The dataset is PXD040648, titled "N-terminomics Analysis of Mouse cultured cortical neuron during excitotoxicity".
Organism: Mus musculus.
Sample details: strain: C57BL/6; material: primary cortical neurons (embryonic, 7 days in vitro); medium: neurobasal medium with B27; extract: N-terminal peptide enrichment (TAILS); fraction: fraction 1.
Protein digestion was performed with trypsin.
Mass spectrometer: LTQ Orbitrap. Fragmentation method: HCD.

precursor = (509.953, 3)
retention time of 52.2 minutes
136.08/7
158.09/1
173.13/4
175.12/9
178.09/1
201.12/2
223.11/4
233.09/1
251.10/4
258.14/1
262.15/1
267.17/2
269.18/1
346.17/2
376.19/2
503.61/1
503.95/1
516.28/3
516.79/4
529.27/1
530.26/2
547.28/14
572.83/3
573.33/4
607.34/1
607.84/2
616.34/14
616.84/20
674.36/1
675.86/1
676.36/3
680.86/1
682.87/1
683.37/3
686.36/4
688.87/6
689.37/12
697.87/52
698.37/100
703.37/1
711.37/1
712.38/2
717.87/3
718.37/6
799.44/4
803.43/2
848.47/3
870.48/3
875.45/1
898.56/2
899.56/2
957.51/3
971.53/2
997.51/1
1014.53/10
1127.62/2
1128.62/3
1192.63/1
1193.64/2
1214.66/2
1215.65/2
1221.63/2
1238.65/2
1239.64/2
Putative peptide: [+32.0564]-TYSLGSALRPSTSR
How sure: highly likely, 90%
Alternative assignments: nothing close
PTMs: a deuterated dimethyl label on the N-terminus | Calculated monoisotopic mass: 1526.8355 Da | Cleavages seen: 8 of 13 | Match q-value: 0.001 | Organism: Mus musculus
Assignments: immonium Y (136.08), y1-NH3 (158.09), SL-CO internal (173.13), y1 (175.12), SL internal (201.12), YS-CO internal (223.11), YS-H2O internal (233.09), YS internal (251.10), SLG internal (258.14), y2 (262.15), a2 (269.18), y3-NH3 (346.17), precursor-H2O+++ (503.95), y10++ (516.28), y10++ isotope (516.79), y5-H2O (529.27), y5-NH3 (530.26), y5 (547.28), y11++ (572.83), y11++ isotope (573.33), y12-H2O++ (607.34), y12-H2O++ isotope (607.84), y12++ (616.34), y12++ isotope (616.84), y6-NH3 (686.36), y13-H2O++ (688.87), y13++ (697.87), b7 (712.38), y7-NH3 (799.44), y8-NH3 (870.48), y9-NH3 (957.51), y10-NH3 (1014.53), y11-NH3 (1127.62), y11-NH3 isotope (1128.62), y12-NH3 (1214.66), y12-NH3 isotope (1215.65)